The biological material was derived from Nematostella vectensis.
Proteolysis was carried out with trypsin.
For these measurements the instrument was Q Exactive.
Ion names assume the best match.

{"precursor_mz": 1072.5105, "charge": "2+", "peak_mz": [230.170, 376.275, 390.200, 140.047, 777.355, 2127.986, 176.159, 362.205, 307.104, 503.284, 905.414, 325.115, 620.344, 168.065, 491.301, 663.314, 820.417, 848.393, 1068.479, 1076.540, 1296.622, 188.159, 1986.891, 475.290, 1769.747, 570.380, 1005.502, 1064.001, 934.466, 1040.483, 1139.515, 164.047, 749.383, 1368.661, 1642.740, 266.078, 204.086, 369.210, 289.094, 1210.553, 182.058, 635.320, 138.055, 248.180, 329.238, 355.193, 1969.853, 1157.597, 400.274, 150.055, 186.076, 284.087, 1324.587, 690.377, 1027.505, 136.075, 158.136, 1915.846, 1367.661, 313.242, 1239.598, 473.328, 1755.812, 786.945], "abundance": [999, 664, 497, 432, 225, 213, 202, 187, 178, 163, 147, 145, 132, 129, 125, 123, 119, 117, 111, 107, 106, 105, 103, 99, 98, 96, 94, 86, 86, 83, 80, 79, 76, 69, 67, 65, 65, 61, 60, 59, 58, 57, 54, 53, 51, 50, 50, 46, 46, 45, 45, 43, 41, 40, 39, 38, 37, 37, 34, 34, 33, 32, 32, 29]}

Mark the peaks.
376.28  y1
491.30  y2
620.34  y3
749.38  y4
820.42  y5
934.47  y6
1005.50  y7
1076.54  y8
1239.60  y9
1296.62  y10
1367.66  y11
390.20  b1
503.28  b2
663.31  b3
777.36  b4
848.39  b5
905.41  b6
1068.48  b7
1139.52  b8
1210.55  b9
1324.59  b10
362.21  a1
475.29  a2
635.32  a3
1040.48  a7
1064.00  parent-NH3^2
136.08  imm Y
230.17  cleaved tag

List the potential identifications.
(tmt)-C(cam)IC(cam)NAGYAANAEEN(deam)K(tmt), probability 99%

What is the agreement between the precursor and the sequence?
Expected m/z 1072.5113; deviation -0.7 ppm.